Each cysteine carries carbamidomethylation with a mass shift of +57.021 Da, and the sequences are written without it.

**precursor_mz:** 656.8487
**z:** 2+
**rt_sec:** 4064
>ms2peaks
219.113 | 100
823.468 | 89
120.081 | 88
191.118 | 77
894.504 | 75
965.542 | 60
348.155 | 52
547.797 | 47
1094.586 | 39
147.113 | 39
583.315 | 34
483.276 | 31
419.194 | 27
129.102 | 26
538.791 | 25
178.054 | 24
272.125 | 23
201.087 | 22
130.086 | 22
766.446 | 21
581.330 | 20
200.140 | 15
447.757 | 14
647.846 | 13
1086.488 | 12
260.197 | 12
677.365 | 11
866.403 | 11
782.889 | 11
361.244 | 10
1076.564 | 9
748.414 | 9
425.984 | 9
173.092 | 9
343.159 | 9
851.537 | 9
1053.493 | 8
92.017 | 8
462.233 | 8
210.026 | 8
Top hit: FAEAAGGKGYTIK
Conf.: firm, 99%
Modified residues: none
Chemical formula: C60H93N15O18
Precursor error: +0.4 ppm
Share of listed intensity explained: 87%
Cleavages seen: 10 of 12
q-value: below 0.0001
Measured neutral mass: 1311.683 Da
Fragment assignments: 120.08 imm(F) | 129.10 y1-18 | 130.09 y1-17 | 147.11 y1 | 173.09 int AE-28 | 191.12 a2 | 201.09 int AE | 219.11 b2 | 260.20 y2 | 272.13 int AEA | 343.16 int AEAA | 348.16 b3 | 361.24 y3 | 419.19 b4 | 447.76 y9^2 | 483.28 y10^2 | 538.79 y11-18^2 | 547.80 y11^2 | 581.33 y5 | 583.32 y12^2 | 647.85 precursor-18^2 | 766.45 y7 | 823.47 y8 | 894.50 y9 | 965.54 y10 | 1053.49 b11 | 1094.59 y11

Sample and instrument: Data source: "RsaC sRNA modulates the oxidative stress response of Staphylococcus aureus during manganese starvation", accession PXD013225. The sample under study is from Staphylococcus aureus. Cytoplasmic protein extracts from cells grown 6 h, trypsin digestion, label-free spectral count nanoLC-MS/MS (TripleTOF 5600 or Q Exactive), in triplicate. Sample conditions: material: cytoplasmic proteins; method: label-free nanoLC-MS/MS. The digest was prepared with trypsin.